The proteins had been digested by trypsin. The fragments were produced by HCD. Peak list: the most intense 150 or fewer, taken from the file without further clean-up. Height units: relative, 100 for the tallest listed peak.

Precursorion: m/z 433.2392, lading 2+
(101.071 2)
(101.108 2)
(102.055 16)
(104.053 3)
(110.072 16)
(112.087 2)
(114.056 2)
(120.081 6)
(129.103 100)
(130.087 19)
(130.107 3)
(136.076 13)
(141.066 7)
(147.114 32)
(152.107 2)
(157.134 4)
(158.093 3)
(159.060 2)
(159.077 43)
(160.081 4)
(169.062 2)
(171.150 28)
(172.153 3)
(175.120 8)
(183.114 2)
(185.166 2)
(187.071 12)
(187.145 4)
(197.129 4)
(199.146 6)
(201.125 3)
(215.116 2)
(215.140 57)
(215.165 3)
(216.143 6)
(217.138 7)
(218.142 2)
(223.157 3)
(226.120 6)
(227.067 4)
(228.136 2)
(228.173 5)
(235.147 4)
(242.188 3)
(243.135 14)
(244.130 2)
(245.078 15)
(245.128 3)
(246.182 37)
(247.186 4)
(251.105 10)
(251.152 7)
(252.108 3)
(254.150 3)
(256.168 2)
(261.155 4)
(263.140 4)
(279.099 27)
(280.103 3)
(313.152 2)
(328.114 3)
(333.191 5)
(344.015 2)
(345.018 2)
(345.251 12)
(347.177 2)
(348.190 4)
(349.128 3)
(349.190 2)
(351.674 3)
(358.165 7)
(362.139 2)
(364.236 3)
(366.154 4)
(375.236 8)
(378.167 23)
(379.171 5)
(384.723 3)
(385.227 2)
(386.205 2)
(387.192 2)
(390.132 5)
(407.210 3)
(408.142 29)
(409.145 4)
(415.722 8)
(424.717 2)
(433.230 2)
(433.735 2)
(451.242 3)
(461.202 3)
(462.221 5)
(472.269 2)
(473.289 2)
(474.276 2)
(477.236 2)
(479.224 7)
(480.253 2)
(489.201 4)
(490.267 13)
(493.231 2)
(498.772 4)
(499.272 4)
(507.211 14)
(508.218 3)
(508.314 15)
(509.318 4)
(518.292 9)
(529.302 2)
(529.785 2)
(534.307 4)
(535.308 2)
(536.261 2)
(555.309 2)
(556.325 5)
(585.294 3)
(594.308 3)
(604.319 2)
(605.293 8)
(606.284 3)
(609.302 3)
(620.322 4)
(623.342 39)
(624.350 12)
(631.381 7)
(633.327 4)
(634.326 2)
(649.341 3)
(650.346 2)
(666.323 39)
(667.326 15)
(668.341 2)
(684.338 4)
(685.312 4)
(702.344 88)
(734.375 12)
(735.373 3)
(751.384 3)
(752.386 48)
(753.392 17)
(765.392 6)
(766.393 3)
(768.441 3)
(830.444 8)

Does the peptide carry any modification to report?
Nope.

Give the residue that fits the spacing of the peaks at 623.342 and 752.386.
The distance between the peaks is 129.044, which fits the residue mass of glutamate (E), 129.043.

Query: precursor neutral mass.
864.464 Da, found by subtracting 1.00728 from the m/z and multiplying the difference by 2.

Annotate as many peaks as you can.
immonium K 101.108 | immonium E 102.055 | y1-18 129.103 | y1-17 130.087 | y1-18 M+1 130.107 | immonium Y 136.076 | y1 147.114 | a2 215.140 | a2 M+1 216.143 | y2-18 228.173 | b2 243.135 | y2 246.182 | y2 M+1 247.186 | y3 345.251 | b3 358.165 | int DYV 378.167 | int DYV M+1 379.171 | int EDY-18 390.132 | int EDY 408.142 | int EDY M+1 409.145 | int DYVV 477.236 | int EDYV 507.211 | int EDYV M+1 508.218 | y4 508.314 | y4 M+1 509.318 | y5 623.342 | y5 M+1 624.350 | y6-18 734.375 | y6-18 M+1 735.373 | y6 752.386 | y6 M+1 753.392

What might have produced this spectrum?
LEDYVVK 99%

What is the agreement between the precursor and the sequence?
The calculated value is m/z 433.2369, and the resulting error is +5.3 ppm.